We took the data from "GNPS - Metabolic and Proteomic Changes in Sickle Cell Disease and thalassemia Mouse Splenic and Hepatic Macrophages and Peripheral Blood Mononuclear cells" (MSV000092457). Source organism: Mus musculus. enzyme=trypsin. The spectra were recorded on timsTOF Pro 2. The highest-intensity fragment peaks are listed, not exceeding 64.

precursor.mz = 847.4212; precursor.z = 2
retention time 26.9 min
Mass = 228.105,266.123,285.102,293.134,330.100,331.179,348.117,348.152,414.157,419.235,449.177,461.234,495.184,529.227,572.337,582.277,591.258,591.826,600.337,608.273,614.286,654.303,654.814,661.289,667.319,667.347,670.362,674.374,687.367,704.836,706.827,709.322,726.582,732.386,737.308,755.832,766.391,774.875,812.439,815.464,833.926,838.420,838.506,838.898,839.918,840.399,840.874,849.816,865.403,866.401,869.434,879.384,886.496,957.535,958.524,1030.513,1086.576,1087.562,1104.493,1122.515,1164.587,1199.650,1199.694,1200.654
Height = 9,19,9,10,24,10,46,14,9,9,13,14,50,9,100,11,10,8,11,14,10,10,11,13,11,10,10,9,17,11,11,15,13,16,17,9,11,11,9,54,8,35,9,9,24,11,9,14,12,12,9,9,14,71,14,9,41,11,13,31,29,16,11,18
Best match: EW(+31.99)FLEAAKDPSAVAK
Confidence in the match: 90%
Other contenders: none
Mods: dioxidation on W2
Formula: C77H116N18O25
Monoisotopic mass: 1692.8359 Da
Precursor error: -4.8 ppm
Matched intensity: 53%
Measured neutral mass: 1692.828 Da
Assigned peaks:
572.337 → y6
687.367 → y7
815.464 → y8
886.496 → y9
957.535 → y10
1086.576 → y11
1199.650 → y12
600.337 → y12 2+
348.117 → b2
495.184 → b3
608.273 → b4
737.308 → b5
879.384 → b7
1122.515 → b9
591.826 → y12-NH3 2+
1104.493 → b9-H2O
709.322 → a5
838.420 → prec-H2O 2+
838.898 → prec-NH3 2+
1200.654 → y12 isotope